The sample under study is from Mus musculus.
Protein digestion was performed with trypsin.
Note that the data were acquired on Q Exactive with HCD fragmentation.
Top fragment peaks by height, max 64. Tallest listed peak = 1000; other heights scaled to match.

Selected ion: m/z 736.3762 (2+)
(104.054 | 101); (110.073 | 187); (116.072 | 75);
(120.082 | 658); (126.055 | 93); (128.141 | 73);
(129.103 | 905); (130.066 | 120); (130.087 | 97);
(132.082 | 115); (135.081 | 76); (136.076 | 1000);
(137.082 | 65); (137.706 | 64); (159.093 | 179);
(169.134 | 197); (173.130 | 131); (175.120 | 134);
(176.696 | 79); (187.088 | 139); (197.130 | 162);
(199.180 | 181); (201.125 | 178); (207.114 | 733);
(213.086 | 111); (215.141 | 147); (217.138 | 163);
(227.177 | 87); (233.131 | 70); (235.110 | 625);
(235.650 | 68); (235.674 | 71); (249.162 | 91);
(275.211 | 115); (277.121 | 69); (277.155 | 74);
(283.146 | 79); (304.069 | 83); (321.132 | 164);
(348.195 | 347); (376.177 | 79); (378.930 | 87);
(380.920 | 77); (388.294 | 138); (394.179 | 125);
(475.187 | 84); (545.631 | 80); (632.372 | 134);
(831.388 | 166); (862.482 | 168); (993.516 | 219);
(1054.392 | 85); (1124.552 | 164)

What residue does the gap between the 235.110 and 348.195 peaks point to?
The difference is 113.085, which corresponds to leucine or isoleucine (L/I), residue mass 113.084.

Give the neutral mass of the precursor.
1470.738 Da = 2 × (m/z − 1.00728).

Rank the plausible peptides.
#1 AYLMMMVEDIKK | firm, 99%

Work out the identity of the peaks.
imm. M at 104.054, y1-H2O+ at 129.103, y1-NH3+ at 130.087, imm. Y at 136.076, imm. Y 13C at 137.082, a2+ at 207.114, b2+ at 235.110, y2+ at 275.211, b3+ at 348.195, internal-LMM at 376.177, y3+ at 388.294, internal-MVED at 475.187, y5+ at 632.372, y7+ at 862.482, y8+ at 993.516, y9+ at 1124.552

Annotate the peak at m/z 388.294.
The ion y3+ accounts for m/z 388.294: the last 3 residues (IKK), charge 1+.

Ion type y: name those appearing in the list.
y2, y3, y5, y7, y8 and y9.

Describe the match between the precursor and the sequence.
The calculated m/z is 736.3715, so the error is +6.4 ppm.

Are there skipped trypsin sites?
1; cleavage was missed after K11.